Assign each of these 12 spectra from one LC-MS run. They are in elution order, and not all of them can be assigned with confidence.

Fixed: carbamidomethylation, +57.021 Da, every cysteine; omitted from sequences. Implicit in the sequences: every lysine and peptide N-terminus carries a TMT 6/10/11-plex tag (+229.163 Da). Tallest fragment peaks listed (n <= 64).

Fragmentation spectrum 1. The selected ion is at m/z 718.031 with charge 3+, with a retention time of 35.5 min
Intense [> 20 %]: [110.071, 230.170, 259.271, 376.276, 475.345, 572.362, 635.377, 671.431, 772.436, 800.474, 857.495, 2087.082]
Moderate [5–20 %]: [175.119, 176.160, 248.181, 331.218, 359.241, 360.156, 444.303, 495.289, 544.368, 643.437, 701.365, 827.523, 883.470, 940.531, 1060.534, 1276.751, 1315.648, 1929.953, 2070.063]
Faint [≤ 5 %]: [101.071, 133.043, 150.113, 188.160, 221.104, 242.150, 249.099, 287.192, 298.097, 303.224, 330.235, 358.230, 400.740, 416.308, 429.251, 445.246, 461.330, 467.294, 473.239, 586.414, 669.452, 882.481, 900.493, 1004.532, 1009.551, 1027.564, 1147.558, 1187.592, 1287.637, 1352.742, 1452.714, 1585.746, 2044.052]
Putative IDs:
* TLQVEGM(ox)SCQHCVK as its M+1 isotope [99%]
Bonds covered: 13 of 13
Identified fragments: [(376.28, "y(1)"), (475.35, "y(2)"), (635.38, "y(3)"), (772.44, "y(4)"), (900.49, "y(5)"), (1060.53, "y(6)"), (1147.56, "y(7)"), (331.22, "b(1)"), (444.30, "b(2)"), (572.36, "b(3)"), (671.43, "b(4)"), (800.47, "b(5)"), (857.50, "b(6)"), (1004.53, "b(7)"), (883.47, "y(5)-NH3"), (940.53, "b(7)-CH4SO"), (1027.56, "b(8)-CH4SO"), (1187.59, "b(9)-CH4SO"), (1315.65, "b(10)-CH4SO"), (1452.71, "b(11)-CH4SO"), (303.22, "a(1)"), (416.31, "a(2)"), (544.37, "a(3)"), (643.44, "a(4)"), (242.15, "LQ internal"), (298.10, "HC internal"), (101.07, "imm(Q)"), (110.07, "imm(H)"), (133.04, "imm(C(cam))"), (230.17, "cleaved tag")]

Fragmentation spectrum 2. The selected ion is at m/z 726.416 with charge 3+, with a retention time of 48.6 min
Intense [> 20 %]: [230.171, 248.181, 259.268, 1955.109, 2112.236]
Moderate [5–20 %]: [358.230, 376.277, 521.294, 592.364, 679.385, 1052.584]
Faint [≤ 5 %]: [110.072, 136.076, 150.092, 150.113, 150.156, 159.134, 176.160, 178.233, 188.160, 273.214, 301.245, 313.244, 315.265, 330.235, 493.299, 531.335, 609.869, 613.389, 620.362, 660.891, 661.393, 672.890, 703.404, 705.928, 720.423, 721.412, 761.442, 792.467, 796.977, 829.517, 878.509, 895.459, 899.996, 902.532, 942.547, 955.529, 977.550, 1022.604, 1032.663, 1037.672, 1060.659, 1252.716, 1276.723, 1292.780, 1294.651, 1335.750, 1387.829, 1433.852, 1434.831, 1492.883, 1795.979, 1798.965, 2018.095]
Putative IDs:
* QYVM(ox)KPYISSEK as its M+1 isotope [99%]
Bonds covered: 8 of 11
Identified fragments: [(376.28, "y(1)"), (679.39, "y(4)"), (792.47, "y(5)"), (955.53, "y(6)"), (1052.58, "y(7)"), (358.23, "b(1)"), (521.29, "b(2)"), (620.36, "b(3)"), (1492.88, "y(9)-CH4SO"), (703.40, "b(4)-CH4SO"), (1060.66, "b(5)-CH4SO"), (1433.85, "b(8)-CH4SO"), (330.24, "a(1)"), (493.30, "a(2)"), (592.36, "a(3)"), (136.08, "imm(Y)"), (230.17, "cleaved tag")]

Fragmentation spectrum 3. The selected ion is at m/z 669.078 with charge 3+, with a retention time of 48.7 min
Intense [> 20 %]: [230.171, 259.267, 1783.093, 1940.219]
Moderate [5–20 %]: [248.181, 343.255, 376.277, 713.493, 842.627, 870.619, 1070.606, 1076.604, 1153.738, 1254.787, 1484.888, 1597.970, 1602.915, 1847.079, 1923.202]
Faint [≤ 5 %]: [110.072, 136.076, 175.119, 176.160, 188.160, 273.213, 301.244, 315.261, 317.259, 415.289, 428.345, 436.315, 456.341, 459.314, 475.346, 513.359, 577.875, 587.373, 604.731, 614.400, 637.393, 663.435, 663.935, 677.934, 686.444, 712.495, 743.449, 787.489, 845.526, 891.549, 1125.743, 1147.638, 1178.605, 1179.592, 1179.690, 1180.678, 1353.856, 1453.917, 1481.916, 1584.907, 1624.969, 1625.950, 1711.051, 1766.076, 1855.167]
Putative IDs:
* LIGKPGETVQM(ox)K as its M+1 isotope [90%]
Bonds covered: 9 of 11
Identified fragments: [(376.28, "y(1)"), (343.26, "b(1)"), (456.34, "b(2)"), (513.36, "b(3)"), (870.62, "b(4)"), (1153.74, "b(7)"), (1254.79, "b(8)"), (1353.86, "b(9)"), (1481.92, "b(10)"), (459.31, "y(2)-CH4SO"), (587.37, "y(3)-CH4SO"), (686.44, "y(4)-CH4SO"), (787.49, "y(5)-CH4SO"), (1070.61, "y(8)-CH4SO"), (1484.89, "y(10)-CH4SO"), (1597.97, "y(11)-CH4SO"), (315.26, "a(1)"), (428.35, "a(2)"), (842.63, "a(4)"), (1125.74, "a(7)"), (1453.92, "a(10)"), (230.17, "cleaved tag")]

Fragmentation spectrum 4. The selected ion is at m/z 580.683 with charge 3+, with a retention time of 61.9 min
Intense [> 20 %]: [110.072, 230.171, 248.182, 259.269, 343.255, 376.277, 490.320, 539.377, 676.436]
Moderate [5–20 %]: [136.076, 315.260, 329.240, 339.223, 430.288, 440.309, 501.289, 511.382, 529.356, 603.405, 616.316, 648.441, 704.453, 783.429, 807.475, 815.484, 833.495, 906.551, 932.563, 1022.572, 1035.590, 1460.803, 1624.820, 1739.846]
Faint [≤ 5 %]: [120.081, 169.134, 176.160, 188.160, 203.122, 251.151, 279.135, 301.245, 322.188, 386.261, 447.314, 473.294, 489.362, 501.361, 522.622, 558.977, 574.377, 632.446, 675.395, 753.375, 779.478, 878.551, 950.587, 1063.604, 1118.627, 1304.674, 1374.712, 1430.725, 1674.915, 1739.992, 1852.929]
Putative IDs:
* IPVHMVETINK as its M+1 isotope [99%]
Bonds covered: 10 of 10
Identified fragments: [(376.28, "y(1)"), (490.32, "y(2)"), (603.41, "y(3)"), (704.45, "y(4)"), (833.50, "y(5)"), (932.56, "y(6)"), (1063.60, "y(7)"), (343.26, "b(1)"), (440.31, "b(2)"), (539.38, "b(3)"), (676.44, "b(4)"), (807.48, "b(5)"), (906.55, "b(6)"), (1035.59, "b(7)"), (473.29, "y(2)-NH3"), (815.48, "y(5)-H2O"), (1118.63, "b(8)-H2O"), (315.26, "a(1)"), (511.38, "a(3)"), (648.44, "a(4)"), (779.48, "a(5)"), (878.55, "a(6)"), (110.07, "imm(H)"), (230.17, "cleaved tag")]

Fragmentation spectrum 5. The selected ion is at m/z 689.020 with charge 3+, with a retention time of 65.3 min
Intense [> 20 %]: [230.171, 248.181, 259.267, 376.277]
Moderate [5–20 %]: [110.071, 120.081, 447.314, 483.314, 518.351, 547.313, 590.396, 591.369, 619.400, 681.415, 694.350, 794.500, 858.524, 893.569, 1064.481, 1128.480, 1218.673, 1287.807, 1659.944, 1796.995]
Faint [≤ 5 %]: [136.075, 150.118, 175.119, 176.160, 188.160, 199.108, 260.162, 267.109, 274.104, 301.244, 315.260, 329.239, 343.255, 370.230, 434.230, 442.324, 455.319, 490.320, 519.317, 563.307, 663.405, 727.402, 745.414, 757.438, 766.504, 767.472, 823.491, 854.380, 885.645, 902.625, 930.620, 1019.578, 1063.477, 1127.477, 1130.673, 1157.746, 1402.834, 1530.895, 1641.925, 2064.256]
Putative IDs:
* VM(ox)SMCTGDLGFTAAK as its M+2 isotope [50%]
* VMSM(ox)CTGDLGFTAAK as its M+2 isotope [45%]
Identified fragments for the first candidate: [(376.28, "y(1)"), (447.31, "y(2)"), (518.35, "y(3)"), (619.40, "y(4)"), (823.49, "y(6)"), (329.24, "b(1)"), (563.31, "b(3)"), (694.35, "b(4)"), (854.38, "b(5)"), (1127.48, "b(8)"), (1063.48, "b(8)-CH4SO"), (301.24, "a(1)"), (120.08, "imm(F)"), (230.17, "cleaved tag"), (1064.48, "b(8)-CH4SO M+1"), (1128.48, "b(8) M+1")]

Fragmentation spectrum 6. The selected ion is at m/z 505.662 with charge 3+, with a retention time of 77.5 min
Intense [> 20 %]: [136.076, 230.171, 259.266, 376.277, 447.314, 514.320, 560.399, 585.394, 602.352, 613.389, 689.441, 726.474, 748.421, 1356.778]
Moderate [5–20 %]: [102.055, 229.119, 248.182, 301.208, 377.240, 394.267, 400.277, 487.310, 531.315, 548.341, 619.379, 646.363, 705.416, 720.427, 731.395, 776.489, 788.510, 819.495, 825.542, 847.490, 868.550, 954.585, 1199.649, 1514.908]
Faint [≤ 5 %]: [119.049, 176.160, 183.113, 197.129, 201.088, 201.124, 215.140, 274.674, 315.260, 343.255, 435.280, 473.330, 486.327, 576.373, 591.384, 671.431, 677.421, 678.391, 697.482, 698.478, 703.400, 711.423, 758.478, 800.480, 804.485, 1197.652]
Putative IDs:
* AVNVIVEIAK as its M+1 isotope [99%]
Bonds covered: 9 of 9
Identified fragments: [(376.28, "y(1)"), (447.31, "y(2)"), (560.40, "y(3)"), (689.44, "y(4)"), (788.51, "y(5)"), (301.21, "b(1)"), (400.28, "b(2)"), (514.32, "b(3)"), (613.39, "b(4)"), (726.47, "b(5)"), (825.54, "b(6)"), (954.59, "b(7)"), (671.43, "y(4)-H2O"), (486.33, "a(3)"), (585.39, "a(4)"), (698.48, "a(5)"), (201.12, "VE-CO internal"), (229.12, "VE internal"), (102.06, "imm(E)"), (230.17, "cleaved tag")]

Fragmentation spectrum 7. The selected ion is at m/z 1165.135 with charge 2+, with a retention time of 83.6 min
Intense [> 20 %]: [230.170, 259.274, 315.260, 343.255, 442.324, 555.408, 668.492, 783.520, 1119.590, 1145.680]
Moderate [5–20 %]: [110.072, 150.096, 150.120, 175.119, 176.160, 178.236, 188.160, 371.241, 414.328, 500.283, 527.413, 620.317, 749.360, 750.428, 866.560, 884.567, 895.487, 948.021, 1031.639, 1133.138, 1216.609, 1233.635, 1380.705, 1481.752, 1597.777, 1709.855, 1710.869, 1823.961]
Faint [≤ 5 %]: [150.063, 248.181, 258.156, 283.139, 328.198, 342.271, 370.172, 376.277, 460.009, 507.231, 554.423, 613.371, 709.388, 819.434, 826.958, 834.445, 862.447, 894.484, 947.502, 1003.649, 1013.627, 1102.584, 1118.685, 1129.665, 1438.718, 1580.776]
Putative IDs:
* IVILDTFNPQGSHLEIM(ox)R as its M+1 isotope [95%]
Bonds covered: 9 of 17
Identified fragments: [(175.12, "y(1)"), (343.26, "b(1)"), (442.32, "b(2)"), (555.41, "b(3)"), (668.49, "b(4)"), (783.52, "b(5)"), (884.57, "b(6)"), (1031.64, "b(7)"), (1145.68, "b(8)"), (258.16, "y(2)-CH4SO"), (371.24, "y(3)-CH4SO"), (500.28, "y(4)-CH4SO"), (613.37, "y(5)-CH4SO"), (750.43, "y(6)-CH4SO"), (894.48, "y(8)-CH4SO"), (1119.59, "y(10)-CH4SO"), (1233.64, "y(11)-CH4SO"), (1380.71, "y(12)-CH4SO"), (1481.75, "y(13)-CH4SO"), (1709.86, "y(15)-CH4SO"), (866.56, "b(6)-H2O"), (1013.63, "b(7)-H2O"), (315.26, "a(1)"), (414.33, "a(2)"), (527.41, "a(3)"), (283.14, "PQG internal"), (370.17, "PQGS internal"), (507.23, "PQGSH internal"), (620.32, "PQGSHL internal"), (110.07, "imm(H)"), (230.17, "cleaved tag"), (895.49, "y(8)-CH4SO M+1"), (1710.87, "y(15)-CH4SO M+1")]

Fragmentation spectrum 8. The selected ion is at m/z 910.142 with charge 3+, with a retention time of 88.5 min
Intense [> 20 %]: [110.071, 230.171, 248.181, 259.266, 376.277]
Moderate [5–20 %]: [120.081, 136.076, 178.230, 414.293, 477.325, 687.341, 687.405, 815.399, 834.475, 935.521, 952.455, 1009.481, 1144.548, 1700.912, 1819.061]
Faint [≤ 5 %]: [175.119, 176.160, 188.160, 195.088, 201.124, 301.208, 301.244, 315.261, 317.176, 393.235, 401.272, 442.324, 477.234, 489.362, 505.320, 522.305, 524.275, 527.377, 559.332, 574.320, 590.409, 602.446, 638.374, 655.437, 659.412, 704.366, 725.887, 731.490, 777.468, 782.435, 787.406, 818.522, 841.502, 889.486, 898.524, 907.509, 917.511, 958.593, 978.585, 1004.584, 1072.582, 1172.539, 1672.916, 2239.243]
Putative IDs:
* WTGIFTHFSTADEPDTTLTK as its M+2 isotope [99%]
Bonds covered: 10 of 19
Identified fragments: [(376.28, "y(1)"), (477.33, "y(2)"), (590.41, "y(3)"), (1004.58, "y(7)"), (574.32, "b(3)"), (687.41, "b(4)"), (834.48, "b(5)"), (935.52, "b(6)"), (1072.58, "b(7)"), (704.37, "b(10)++"), (917.51, "b(6)-H2O"), (1009.48, "b(16)-H2O++"), (659.41, "a(4)"), (110.07, "imm(H)"), (120.08, "imm(F)"), (230.17, "cleaved tag")]
Probably co-isolated: YMYQHGYYPSYNLSELLK (3+), giving y(2) 489.36, b(2) 524.28, y(3) 602.45, b(3) 687.34, y(4) 731.49, b(4) 815.40, y(5) 818.52, b(5) 952.46, b(7) 1172.54

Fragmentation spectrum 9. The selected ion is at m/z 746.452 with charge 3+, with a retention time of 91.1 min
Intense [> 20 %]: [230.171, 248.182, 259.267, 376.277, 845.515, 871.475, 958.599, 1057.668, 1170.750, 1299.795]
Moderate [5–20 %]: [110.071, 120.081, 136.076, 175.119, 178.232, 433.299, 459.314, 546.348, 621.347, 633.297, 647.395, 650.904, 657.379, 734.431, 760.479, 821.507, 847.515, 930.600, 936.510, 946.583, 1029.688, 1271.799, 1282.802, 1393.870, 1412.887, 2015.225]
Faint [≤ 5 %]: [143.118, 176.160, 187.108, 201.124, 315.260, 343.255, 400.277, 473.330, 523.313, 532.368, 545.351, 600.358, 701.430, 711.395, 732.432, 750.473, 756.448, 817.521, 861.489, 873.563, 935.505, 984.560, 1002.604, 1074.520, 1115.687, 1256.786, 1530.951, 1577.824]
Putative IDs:
* EKEIVLEILTSM(ox)K as its M+1 isotope [99%]
Bonds covered: 9 of 12
Identified fragments: [(376.28, "y(1)"), (523.31, "y(2)"), (711.40, "y(4)"), (845.52, "b(3)"), (958.60, "b(4)"), (1057.67, "b(5)"), (1170.75, "b(6)"), (1299.80, "b(7)"), (1412.89, "b(8)"), (459.31, "y(2)-CH4SO"), (546.35, "y(3)-CH4SO"), (647.40, "y(4)-CH4SO"), (760.48, "y(5)-CH4SO"), (873.56, "y(6)-CH4SO"), (1002.60, "y(7)-CH4SO"), (1115.69, "y(8)-CH4SO"), (817.52, "a(3)"), (930.60, "a(4)"), (1271.80, "a(7)"), (230.17, "cleaved tag")]

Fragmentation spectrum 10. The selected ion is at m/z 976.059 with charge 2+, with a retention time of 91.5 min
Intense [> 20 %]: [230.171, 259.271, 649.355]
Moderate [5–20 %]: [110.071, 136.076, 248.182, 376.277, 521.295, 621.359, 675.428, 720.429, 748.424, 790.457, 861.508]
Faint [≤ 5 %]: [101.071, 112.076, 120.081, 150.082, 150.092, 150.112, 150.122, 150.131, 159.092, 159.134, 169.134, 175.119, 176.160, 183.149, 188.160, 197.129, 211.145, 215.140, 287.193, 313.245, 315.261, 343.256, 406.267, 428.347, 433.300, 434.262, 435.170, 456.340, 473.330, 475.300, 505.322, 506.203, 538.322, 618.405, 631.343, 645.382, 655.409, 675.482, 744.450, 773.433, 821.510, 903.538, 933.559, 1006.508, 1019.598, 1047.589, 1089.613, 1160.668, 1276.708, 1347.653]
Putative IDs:
* GFSQVLWLDGIEK as its M+1 isotope [99%]
Bonds covered: 12 of 12
Identified fragments: [(376.28, "y(1)"), (505.32, "y(2)"), (618.41, "y(3)"), (675.43, "y(4)"), (790.46, "y(5)"), (903.54, "y(6)"), (1089.61, "y(7)"), (287.19, "b(1)"), (434.26, "b(2)"), (521.30, "b(3)"), (649.36, "b(4)"), (748.42, "b(5)"), (861.51, "b(6)"), (1047.59, "b(7)"), (1160.67, "b(8)"), (773.43, "y(5)-NH3"), (631.34, "b(4)-H2O"), (406.27, "a(2)"), (621.36, "a(4)"), (720.43, "a(5)"), (1019.60, "a(7)"), (101.07, "imm(Q)"), (120.08, "imm(F)"), (159.09, "imm(W)"), (230.17, "cleaved tag")]

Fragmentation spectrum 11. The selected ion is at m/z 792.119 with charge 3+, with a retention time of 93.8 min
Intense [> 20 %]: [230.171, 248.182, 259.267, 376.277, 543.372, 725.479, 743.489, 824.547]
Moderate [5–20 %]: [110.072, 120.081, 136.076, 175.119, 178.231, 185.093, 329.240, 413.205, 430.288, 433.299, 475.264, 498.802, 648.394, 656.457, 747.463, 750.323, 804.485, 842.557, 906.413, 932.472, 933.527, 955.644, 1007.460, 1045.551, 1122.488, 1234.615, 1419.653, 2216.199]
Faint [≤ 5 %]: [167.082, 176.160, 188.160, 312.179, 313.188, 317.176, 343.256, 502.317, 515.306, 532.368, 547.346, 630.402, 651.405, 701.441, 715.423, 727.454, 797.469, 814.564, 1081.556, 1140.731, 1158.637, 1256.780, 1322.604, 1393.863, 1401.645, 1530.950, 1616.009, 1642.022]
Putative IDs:
* LGFTVGEADDLLVVTVPSRR as its M+1 isotope [90%]
Bonds covered: 10 of 19
Identified fragments: [(175.12, "y(1)"), (515.31, "y(4)"), (715.42, "y(6)"), (343.26, "b(1)"), (547.35, "b(3)"), (648.39, "b(4)"), (747.46, "b(5)"), (804.49, "b(6)"), (933.53, "b(7)"), (1234.62, "b(10)"), (797.47, "y(7)-NH3"), (120.08, "imm(F)"), (230.17, "cleaved tag")]

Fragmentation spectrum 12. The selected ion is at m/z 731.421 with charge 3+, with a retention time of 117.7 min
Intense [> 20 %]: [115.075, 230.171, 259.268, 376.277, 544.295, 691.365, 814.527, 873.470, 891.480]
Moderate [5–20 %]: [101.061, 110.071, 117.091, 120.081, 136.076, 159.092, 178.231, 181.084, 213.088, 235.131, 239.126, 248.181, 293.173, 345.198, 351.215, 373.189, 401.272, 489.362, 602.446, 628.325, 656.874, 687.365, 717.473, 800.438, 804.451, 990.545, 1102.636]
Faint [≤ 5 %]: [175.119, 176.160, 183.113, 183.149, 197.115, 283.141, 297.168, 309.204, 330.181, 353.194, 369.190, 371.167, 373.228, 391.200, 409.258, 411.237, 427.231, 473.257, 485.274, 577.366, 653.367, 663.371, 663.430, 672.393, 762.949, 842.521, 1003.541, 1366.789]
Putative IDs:
* N(deam)GAAFISVVSSNPDLLK as its M+1 isotope [70%]
Identified fragments: [(376.28, "y(1)"), (489.36, "y(2)"), (602.45, "y(3)"), (717.47, "y(4)"), (814.53, "y(5)"), (1102.64, "y(8)"), (345.20, "b(1)"), (473.26, "b(3)"), (544.30, "b(4)"), (691.37, "b(5)"), (804.45, "b(6)"), (891.48, "b(7)"), (990.55, "b(8)"), (873.47, "b(7)-H2O"), (663.37, "a(5)"), (213.09, "PD internal"), (120.08, "imm(F)"), (230.17, "cleaved tag")]

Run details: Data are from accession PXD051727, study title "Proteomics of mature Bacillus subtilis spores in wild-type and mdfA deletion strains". Sampled organism(s): Bacillus subtilis PY79. The sample: strain: PY79; material: mature spores; extract: high pH reversed-phase peptide fraction; fraction: 6. Proteins were cut into peptides with trypsin. Spectra from Orbitrap Fusion.